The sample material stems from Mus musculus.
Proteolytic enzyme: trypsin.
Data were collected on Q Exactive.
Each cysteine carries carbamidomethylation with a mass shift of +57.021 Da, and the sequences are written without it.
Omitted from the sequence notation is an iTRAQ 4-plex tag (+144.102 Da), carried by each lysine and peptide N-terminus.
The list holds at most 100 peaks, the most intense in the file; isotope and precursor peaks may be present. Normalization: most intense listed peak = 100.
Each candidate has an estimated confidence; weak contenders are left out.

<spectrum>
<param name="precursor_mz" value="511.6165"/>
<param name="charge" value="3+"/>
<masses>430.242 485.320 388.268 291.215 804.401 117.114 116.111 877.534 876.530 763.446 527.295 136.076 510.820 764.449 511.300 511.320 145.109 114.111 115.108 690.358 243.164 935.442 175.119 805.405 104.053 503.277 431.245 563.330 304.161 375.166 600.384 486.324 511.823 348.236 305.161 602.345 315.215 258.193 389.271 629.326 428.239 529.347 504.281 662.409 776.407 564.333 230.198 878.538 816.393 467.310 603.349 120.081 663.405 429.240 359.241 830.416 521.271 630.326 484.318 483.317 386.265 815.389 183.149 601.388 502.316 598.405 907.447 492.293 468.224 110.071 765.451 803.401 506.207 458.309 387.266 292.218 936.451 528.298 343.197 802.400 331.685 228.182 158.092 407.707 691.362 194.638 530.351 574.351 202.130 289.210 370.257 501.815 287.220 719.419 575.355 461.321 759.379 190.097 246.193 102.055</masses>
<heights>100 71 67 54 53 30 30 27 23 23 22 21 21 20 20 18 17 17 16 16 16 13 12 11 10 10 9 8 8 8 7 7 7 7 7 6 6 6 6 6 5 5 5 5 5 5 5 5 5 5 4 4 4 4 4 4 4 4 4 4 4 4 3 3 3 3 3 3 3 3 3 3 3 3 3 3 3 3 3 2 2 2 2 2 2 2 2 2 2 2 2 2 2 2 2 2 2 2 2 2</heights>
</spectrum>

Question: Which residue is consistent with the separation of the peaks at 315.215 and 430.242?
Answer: For a gap of 115.027, the match is aspartate (D), with residue mass 115.027.

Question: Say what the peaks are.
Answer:
291.215	y1 +K
388.268	y2 +P
194.638	y2++
485.320	y3 +P
243.164	y3++
598.405	y4 +L
202.130	b1 +G
315.215	b2 +L
430.242	b3 +D
527.295	b4 +P
690.358	b5 +Y
804.401	b6 +N
935.442	b7 +M
370.257	y2-H2O
467.310	y3-H2O
287.220	a2
776.407	a6
907.447	a7
375.166	int PYN
506.207	int PYNM
104.053	imm. M
136.076	imm. Y
145.109	tag ion
114.111	tag reporter
115.108	tag reporter
116.111	tag reporter
117.114	tag reporter
292.218	y1 isotope
389.271	y2 isotope
431.245	b3 isotope
486.324	y3 isotope
528.298	b4 isotope
691.362	b5 isotope
805.405	b6 isotope
936.451	b7 isotope

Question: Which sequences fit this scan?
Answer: GLDPYNMLPPK
Match confidence: 0.99

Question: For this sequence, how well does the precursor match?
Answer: With a calculated m/z of 511.6177, the error comes to -2.3 ppm.

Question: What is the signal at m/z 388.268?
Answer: The peak at m/z 388.268 belongs to y2, i.e. the last 2 residues (PK), charge 1+.

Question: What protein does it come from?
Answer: Cytochrome c oxidase subunit 5B, mitochondrial (Cox5b, P19536), residues 57 to 67; it is shared, with other genes numbering 1.

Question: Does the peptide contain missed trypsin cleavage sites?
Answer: None.